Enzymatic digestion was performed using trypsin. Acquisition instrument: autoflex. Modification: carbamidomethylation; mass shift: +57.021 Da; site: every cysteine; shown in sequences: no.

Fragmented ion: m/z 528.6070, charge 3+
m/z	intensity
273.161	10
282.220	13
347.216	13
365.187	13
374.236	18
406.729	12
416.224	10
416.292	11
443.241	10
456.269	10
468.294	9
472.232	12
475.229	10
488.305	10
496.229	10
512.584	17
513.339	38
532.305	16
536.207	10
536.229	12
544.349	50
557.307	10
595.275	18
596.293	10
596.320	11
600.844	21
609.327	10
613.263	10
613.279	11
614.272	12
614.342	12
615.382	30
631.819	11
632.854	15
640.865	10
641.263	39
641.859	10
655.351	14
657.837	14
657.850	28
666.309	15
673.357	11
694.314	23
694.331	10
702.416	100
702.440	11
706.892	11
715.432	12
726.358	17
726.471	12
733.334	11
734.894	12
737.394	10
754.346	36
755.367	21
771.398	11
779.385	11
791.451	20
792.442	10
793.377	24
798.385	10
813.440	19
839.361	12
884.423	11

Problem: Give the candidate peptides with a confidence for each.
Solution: DGMSHLIQSAGLGGLK, probability 0.99

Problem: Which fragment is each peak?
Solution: 374.236 = y4, 406.729 = y9-18(2+), 544.349 = y6, 615.382 = y7, 640.865 = y13(2+), 641.263 = b6, 702.416 = y8, 726.358 = a7, 734.894 = y15(2+), 754.346 = b7, 813.440 = y9-17

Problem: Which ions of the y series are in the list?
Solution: y4, y6, y7, y8, y13 and y15.

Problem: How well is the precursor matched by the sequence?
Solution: By calculation the m/z is 528.6119, which means an error of -9.2 ppm.

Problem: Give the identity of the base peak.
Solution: m/z 702.416: y8, the last 8 residues (SAGLGGLK), charge 1+.

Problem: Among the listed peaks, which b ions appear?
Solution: b6 and b7.